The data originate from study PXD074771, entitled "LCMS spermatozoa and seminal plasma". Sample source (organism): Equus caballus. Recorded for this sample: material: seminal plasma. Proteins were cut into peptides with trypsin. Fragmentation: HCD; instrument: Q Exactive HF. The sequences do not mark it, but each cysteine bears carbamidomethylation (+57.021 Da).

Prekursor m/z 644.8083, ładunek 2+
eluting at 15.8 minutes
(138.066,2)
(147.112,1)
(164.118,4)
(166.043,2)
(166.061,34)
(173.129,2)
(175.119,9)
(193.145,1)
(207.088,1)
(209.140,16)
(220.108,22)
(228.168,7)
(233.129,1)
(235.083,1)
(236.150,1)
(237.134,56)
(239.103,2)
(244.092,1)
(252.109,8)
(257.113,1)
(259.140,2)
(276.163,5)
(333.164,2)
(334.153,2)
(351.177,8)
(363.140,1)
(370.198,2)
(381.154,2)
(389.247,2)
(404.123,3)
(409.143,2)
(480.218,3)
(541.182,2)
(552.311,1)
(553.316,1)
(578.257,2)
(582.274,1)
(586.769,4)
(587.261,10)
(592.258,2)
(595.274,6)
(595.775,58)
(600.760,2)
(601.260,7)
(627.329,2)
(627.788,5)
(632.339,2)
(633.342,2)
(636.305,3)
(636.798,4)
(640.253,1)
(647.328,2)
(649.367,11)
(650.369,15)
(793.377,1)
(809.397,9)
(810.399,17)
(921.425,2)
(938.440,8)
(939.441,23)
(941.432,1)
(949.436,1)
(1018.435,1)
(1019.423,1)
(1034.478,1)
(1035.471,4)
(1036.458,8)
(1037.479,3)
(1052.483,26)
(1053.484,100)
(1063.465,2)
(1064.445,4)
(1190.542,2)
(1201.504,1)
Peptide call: VHNECPYITR
Estimated probability: 99%
Modifications: only the fixed ones
Monoisotopic mass: 1287.6030 Da
Precursor mass error: -0.7 ppm
Matched intensity: 31%
Bond coverage: 9 of 9
Organism: Equus caballus
Precursor neutral mass: 1287.602 Da
Assigned peaks: y1 at 175.119; a2 at 209.140; b2 at 237.134; y2-17 at 259.140; y2 at 276.163; b3-18 at 333.164; b3-17 at 334.153; b3 at 351.177; int HNE-18 at 363.140; int HNE at 381.154; y3 at 389.247; int NEC at 404.123; b4 at 480.218; int HNEC at 541.182; y4 at 552.311; y9^2 at 595.274; y5-17 at 632.339; b5 at 640.253; y5 at 649.367; y6 at 809.397; y7 at 938.440; y8-18 at 1034.478; y8 at 1052.483